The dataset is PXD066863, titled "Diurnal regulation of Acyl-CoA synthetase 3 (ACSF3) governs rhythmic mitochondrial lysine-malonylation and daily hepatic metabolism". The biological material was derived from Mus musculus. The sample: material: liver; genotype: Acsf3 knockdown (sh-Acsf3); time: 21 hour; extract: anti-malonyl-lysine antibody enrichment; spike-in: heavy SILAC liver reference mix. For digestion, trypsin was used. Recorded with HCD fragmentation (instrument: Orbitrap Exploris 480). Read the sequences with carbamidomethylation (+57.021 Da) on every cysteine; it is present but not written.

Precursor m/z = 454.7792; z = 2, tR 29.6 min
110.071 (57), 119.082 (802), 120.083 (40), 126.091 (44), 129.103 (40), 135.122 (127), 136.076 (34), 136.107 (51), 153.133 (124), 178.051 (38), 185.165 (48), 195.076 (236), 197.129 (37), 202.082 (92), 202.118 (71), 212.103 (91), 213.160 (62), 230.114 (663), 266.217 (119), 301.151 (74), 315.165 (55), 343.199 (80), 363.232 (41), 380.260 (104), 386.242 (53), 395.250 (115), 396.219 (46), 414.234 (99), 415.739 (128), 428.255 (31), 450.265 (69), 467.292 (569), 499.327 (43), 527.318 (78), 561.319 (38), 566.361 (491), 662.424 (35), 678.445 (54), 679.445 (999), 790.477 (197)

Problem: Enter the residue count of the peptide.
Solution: Residue count: 8.

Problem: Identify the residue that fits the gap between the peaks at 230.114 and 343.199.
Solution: The gap amounts to 113.085; the matching residue is leucine or isoleucine (L/I) at residue mass 113.084.

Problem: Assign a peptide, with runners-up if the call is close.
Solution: TQLVSNLK[+6.0201] - 0.99

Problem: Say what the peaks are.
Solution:
- 679.445: y6
- 230.114: b2
- 467.292: y4
- 566.361: y5
- 790.477: y7-NH3
- 135.122: y1-H2O
- 153.133: y1
- 266.217: y2
- 395.250: y7-H2O++
- 380.260: y3
- 414.234: int. LVSN
- 202.082: int. SN
- 212.103: b2-H2O
- 343.199: b3
- 301.151: int. VSN
- 202.118: a2
- 450.265: y4-NH3
- 213.160: int. LV
- 315.165: int. SNL
- 136.107: y1-NH3
- 185.165: int. LV-CO
- 363.232: y3-NH3
- 662.424: y6-NH3

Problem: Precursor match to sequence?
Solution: The deviation from the calculated m/z of 454.7790 is +0.5 ppm.

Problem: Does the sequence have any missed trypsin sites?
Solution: Zero missed sites.

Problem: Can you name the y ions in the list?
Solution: y1, y2, y3, y4, y5 and y6.

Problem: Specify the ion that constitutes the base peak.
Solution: The ion y6 gives the peak at m/z 679.445; it corresponds to the last 6 residues (LVSNLK), charge 1+.